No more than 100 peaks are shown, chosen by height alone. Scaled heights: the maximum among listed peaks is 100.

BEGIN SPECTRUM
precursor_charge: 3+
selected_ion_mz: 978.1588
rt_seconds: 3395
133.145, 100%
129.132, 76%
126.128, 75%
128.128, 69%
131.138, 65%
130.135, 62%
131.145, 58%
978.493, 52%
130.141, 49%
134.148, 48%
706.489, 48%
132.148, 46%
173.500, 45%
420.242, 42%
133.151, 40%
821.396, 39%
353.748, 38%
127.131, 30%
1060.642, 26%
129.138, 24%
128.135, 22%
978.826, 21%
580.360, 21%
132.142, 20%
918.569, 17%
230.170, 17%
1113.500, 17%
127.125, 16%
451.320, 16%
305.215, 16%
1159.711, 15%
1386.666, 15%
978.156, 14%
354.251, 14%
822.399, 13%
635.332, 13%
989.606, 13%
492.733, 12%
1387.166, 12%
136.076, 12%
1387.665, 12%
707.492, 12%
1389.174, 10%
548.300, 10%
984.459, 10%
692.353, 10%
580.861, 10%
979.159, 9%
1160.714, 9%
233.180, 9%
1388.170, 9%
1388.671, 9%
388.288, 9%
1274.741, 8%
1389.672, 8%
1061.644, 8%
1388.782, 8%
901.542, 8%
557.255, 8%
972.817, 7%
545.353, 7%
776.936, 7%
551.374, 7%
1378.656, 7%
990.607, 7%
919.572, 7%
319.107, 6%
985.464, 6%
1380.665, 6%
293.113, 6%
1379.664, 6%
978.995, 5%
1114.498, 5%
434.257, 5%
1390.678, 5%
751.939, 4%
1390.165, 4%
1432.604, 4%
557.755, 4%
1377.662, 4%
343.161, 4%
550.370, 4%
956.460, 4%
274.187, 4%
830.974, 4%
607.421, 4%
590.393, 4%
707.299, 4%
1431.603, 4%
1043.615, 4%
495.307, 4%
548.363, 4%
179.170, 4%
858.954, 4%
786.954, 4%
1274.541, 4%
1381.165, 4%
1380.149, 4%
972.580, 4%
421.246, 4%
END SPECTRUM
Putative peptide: [+304.2071]-DQSGEYEC[+57.0215]SALNDVAAPDVRK[+304.2071]
Conf.: very high
Modifications: a TMTpro tag on the N-terminus, carbamidomethylation on C8 and a TMTpro tag on K21 | Elemental formula: C111[13C]14H200N30[15N]4O44S | Bond coverage: 18 of 20 | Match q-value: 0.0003 | Organism: Rattus norvegicus | Neutral mass: 2931.455 Da | Stretches of unproven order: C8-S9, P17-D18
Fragment ions:
tag reporter: 133.145
tag reporter: 129.132
tag reporter: 126.128
tag reporter: 128.128
tag reporter: 131.138
tag reporter: 130.135
tag reporter: 131.145
tag reporter: 130.141
tag reporter: 134.148
y3: 706.489
tag reporter: 132.148
b1: 420.242
tag reporter: 133.151
b5: 821.396
y3^2: 353.748
tag reporter: 127.131
y7: 1060.642
tag reporter: 129.138
tag reporter: 128.135
y8^2: 580.360
tag reporter: 132.142
y5: 918.569
b7: 1113.500
tag reporter: 127.125
y1: 451.320
intact tag: 305.215
y8: 1159.711
precursor^3: 978.156
y3^2+i: 354.251
b5+i: 822.399
b3: 635.332
y6: 989.606
Imm-Y: 136.076
y3+i: 707.492
b2: 548.300
b6: 984.459
b4: 692.353
y8^2+i: 580.861
y8+i: 1160.714
y9: 1274.741
y7+i: 1061.644
y10: 1388.782
y5-NH3: 901.542
y6+i: 990.607
y5+i: 919.572
internal C[+57.0215]SA: 319.107
b6+i: 985.464
internal EY: 293.113
b7+i: 1114.498
b10+i: 1432.604
internal LND: 343.161
a6: 956.460
y2: 607.421
y2-NH3: 590.393
b10: 1431.603
y7-NH3: 1043.615
y6^2: 495.307
y12^2: 786.954
y6-NH3: 972.580
b1+i: 421.246

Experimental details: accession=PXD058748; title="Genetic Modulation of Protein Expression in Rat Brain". Sample from Rattus norvegicus. Recorded for this sample: material: whole brain. enzyme=trypsin. Fragmentation by HCD; spectra measured on Orbitrap Fusion.